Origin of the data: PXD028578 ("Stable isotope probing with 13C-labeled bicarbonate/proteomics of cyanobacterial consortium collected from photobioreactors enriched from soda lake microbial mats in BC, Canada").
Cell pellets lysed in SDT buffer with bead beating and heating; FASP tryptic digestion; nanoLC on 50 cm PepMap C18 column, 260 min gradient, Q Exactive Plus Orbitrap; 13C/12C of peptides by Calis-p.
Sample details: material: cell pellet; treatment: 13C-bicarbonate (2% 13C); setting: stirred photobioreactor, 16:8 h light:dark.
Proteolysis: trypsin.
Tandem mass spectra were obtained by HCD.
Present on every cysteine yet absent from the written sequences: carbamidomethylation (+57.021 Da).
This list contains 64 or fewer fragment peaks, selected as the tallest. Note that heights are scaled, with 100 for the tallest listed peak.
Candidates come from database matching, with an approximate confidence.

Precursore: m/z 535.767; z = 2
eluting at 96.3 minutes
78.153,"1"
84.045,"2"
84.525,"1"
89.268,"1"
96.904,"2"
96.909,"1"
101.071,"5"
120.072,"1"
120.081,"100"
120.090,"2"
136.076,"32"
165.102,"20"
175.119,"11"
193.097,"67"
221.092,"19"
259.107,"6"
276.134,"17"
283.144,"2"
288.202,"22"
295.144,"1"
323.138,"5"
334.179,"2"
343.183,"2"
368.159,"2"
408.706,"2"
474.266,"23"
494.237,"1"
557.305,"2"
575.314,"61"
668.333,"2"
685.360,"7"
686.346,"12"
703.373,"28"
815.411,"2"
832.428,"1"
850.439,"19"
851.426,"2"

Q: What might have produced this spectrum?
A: GYFQTGELR
Match probability: 0.99

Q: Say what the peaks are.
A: 84.045 E-H2O immonium | 101.071 Q immonium | 120.081 F immonium | 136.076 Y immonium | 175.119 y1 | 193.097 a2 | 221.092 b2 | 276.134 internal FQ | 288.202 y2 | 343.183 y6-H2O++ | 368.159 b3 | 474.266 y4 | 557.305 y5-H2O | 575.314 y5 | 685.360 y6-H2O | 686.346 y6-NH3 | 703.373 y6 | 832.428 y7-H2O | 850.439 y7

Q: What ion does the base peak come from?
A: Peak at m/z 120.081, assigned F immonium: the immonium ion of phenylalanine.

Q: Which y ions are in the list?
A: y1, y2, y4, y5, y6 and y7.

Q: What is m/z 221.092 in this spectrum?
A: At m/z 221.092 the ion is b2, which denotes the first 2 residues (GY), charge 1+.